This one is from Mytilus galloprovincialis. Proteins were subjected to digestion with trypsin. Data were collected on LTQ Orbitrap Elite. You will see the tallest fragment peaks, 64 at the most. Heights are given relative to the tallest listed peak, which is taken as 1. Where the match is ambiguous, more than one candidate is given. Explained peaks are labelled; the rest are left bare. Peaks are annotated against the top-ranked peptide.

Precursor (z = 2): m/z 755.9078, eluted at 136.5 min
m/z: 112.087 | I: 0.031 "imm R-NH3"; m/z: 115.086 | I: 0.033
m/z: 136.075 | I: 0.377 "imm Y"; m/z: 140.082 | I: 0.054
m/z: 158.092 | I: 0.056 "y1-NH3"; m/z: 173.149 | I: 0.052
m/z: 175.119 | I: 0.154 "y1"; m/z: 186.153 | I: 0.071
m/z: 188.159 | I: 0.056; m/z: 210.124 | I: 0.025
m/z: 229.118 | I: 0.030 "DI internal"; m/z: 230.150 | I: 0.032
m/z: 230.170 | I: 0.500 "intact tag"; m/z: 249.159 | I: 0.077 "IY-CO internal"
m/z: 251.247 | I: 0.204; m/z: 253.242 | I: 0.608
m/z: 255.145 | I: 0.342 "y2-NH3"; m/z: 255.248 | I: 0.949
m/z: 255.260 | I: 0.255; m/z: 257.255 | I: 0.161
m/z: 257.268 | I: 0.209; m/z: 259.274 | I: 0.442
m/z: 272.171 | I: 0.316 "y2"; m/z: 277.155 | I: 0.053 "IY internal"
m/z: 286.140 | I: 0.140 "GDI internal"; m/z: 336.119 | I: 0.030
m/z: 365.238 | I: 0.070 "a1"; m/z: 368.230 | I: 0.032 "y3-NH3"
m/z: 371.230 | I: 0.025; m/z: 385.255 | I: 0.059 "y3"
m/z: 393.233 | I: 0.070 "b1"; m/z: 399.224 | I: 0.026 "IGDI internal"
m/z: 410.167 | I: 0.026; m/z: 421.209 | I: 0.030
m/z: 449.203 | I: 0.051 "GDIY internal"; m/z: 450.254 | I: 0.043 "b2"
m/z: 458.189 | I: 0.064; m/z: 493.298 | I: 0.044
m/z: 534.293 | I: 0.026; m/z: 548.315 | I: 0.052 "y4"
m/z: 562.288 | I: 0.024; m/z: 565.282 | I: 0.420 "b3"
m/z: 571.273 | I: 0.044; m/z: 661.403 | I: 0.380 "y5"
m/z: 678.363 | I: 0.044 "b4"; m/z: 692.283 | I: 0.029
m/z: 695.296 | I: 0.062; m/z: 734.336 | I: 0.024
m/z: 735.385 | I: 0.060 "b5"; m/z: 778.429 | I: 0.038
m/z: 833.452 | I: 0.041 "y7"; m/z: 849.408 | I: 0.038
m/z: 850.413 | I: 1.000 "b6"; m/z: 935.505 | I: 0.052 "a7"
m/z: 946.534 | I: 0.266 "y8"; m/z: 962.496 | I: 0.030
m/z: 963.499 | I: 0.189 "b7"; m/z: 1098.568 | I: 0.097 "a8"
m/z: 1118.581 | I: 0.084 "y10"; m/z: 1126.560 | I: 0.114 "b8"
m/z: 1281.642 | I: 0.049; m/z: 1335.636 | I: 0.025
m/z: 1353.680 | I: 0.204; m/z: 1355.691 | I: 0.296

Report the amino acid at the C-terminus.
R (arginine).

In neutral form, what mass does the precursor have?
Take the m/z, subtract 1.00728, multiply what remains by 2, and you get 1509.801 Da.

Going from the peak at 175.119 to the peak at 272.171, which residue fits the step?
The gap comes to 97.052. The residue that fits is proline (P), residue mass 97.053.

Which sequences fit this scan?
{"[+229.1629]-YGDIGDIYIPR": "99%"}

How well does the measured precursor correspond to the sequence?
Theory gives m/z 755.9088; the error is then -1.3 ppm.

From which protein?
Splicing factor, arginine/serine-rich 2 (MGAL_10B030242, A0A8B6D9Q5), residues 37 to 47.

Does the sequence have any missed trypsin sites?
Count: 0.

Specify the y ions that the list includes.
y1, y2, y3, y4, y5, y7, y8 and y10.